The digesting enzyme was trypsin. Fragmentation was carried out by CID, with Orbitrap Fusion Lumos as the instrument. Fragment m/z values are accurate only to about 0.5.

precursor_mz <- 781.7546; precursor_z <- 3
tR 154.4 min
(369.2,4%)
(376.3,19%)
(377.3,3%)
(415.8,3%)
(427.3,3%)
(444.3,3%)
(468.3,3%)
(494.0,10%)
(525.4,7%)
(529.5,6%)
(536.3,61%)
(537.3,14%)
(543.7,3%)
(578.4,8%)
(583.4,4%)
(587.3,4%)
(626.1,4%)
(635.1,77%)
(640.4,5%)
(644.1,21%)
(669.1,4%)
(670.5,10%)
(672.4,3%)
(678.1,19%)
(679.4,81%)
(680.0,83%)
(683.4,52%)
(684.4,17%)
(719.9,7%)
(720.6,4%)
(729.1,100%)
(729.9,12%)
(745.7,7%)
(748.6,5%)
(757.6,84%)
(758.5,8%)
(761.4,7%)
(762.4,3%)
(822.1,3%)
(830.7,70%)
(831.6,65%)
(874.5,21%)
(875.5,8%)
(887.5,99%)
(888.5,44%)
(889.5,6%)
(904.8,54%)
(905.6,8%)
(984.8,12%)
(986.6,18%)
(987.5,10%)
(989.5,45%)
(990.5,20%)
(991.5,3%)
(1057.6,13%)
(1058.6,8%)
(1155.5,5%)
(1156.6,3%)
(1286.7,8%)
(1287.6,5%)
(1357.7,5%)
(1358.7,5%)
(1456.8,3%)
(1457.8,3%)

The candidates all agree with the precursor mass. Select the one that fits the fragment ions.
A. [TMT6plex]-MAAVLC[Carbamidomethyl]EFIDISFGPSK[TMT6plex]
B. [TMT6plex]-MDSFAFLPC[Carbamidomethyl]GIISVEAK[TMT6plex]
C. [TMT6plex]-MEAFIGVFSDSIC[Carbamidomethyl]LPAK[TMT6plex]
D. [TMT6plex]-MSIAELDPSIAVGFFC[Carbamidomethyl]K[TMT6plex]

D, which is [TMT6plex]-MSIAELDPSIAVGFFC[Carbamidomethyl]K[TMT6plex].

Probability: 0.99
Identified fragments: 376.3: y1, 377.3: y1 isotope, 415.8: y4²⁺, 444.3: y5²⁺, 494.0: y6²⁺, 529.5: y7²⁺, 536.3: y2, 537.3: y2 isotope, 578.4: b9-H2O²⁺, 587.3: b9²⁺, 635.1: b10-H2O²⁺, 644.1: b10²⁺, 670.5: b11-H2O²⁺, 678.1: y10²⁺, 679.4: b11²⁺, 683.4: y3, 684.4: y3 isotope, 719.9: b12-H2O²⁺, 729.1: b12²⁺, 748.6: b13-H2O²⁺, 757.6: b13²⁺, 761.4: b5, 762.4: b5 isotope, 822.1: b14-H2O²⁺, 830.7: y4 or b14²⁺, 874.5: b6, 875.5: b6 isotope, 887.5: y5, 888.5: y5 isotope, 904.8: b15²⁺, 984.8: b16²⁺, 986.6: y6, 987.5: y6 isotope, 989.5: b7, 990.5: b7 isotope, 1057.6: y7, 1058.6: y7 isotope, 1286.7: b10, 1287.6: b10 isotope, 1357.7: b11, 1358.7: b11 isotope, 1456.8: b12